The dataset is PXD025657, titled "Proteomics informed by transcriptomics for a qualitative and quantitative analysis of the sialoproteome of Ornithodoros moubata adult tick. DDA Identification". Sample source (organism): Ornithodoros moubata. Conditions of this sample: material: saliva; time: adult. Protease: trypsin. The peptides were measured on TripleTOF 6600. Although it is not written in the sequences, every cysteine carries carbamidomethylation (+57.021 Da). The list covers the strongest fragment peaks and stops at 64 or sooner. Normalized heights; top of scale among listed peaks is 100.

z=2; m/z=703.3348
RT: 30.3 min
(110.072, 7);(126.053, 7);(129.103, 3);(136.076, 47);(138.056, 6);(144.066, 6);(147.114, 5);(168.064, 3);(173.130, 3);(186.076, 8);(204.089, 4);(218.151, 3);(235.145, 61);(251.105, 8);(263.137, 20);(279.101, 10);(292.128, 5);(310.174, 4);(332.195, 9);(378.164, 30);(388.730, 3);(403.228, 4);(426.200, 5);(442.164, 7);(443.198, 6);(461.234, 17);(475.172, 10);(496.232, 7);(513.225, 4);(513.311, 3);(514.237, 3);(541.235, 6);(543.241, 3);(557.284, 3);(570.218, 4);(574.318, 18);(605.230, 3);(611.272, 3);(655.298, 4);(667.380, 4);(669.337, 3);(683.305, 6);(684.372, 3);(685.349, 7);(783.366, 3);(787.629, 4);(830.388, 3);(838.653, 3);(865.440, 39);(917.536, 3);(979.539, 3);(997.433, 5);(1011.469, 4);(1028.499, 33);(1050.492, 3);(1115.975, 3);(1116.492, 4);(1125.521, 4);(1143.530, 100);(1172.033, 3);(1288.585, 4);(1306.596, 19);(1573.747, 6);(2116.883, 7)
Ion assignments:
  147.114 y1
  218.151 y2
  332.195 y3
  461.234 y4
  574.318 y5
  865.440 y7
  1028.499 y8
  1143.530 y9
  1306.596 y10
  263.137 b2
  378.164 b3
  541.235 b4
  129.103 y1-H2O
  557.284 y5-NH3
  684.372 y6-H2O
  685.349 y6-NH3
  1011.469 y8-NH3
  1125.521 y9-H2O
  1288.585 y10-H2O
  235.145 a2
  292.128 internal-YQ
  570.218 internal-DYYQ
  136.076 imm Y
Match: VYDYYQLENAK, probability 0.99
PTMs: none
Theoretical neutral mass: 1404.6561 Da
Order not fixed by the main ion series: Y5-Q6